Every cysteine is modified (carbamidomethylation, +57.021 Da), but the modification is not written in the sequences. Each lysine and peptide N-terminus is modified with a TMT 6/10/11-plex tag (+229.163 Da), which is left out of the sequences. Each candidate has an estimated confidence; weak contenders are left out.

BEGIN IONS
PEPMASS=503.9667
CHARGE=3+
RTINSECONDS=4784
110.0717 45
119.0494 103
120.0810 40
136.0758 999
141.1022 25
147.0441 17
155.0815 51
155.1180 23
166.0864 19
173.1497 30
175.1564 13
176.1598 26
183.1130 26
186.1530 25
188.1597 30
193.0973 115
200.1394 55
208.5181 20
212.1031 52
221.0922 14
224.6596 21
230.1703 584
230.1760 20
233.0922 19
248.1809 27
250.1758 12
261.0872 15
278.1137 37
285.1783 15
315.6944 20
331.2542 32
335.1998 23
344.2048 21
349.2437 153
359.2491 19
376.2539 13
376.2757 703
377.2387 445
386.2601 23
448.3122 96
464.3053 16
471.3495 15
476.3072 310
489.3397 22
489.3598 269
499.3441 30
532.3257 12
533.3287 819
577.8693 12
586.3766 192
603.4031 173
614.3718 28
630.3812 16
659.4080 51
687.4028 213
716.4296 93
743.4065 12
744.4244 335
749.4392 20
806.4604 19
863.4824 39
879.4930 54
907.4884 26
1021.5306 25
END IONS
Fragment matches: 376.2757 y1+ +K | 489.3598 y2+ +L | 603.4031 y3+ +N | 377.2387 b1+ +F | 476.3072 b2+ +V | 533.3287 b3+ +G | 630.3812 b4+ +P | 687.4028 b5+ +G | 744.4244 b6+ +G | 907.4884 b7+ +Y | 1021.5306 b8+ +N | 359.2491 y1-NH3+ | 471.3495 y2-H2O+ | 586.3766 y3-NH3+ | 749.4392 y4-NH3+ | 806.4604 y5-NH3+ | 863.4824 y6-NH3+ | 349.2437 a1+ | 448.3122 a2+ | 659.4080 a5+ | 716.4296 a6+ | 879.4930 a7+ | 155.0815 internal-GP | 193.0973 internal-GY-CO | 212.1031 internal-GPG | 221.0922 internal-GY | 278.1137 internal-YN | 120.0810 Imm-F | 136.0758 Imm-Y | 230.1703 whole tag
Leading candidate: FVGPGGYNLK (99%)
Mods: only the fixed ones
Elemental formula: C66[13C]8H114N14[15N]2O17
Bonds covered: 9 of 9
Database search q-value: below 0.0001
Protein: Polyribonucleotide nucleotidyltransferase 1, mitochondrial (PNPT1, Q8TCS8)
Location: 620-629
Neutral mass: 1508.878 Da

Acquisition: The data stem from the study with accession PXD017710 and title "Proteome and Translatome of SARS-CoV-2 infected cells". The sample was taken from Homo sapiens. Peptides were produced with trypsin as the protease. The spectra come from Q Exactive HF, and fragmentation was by HCD.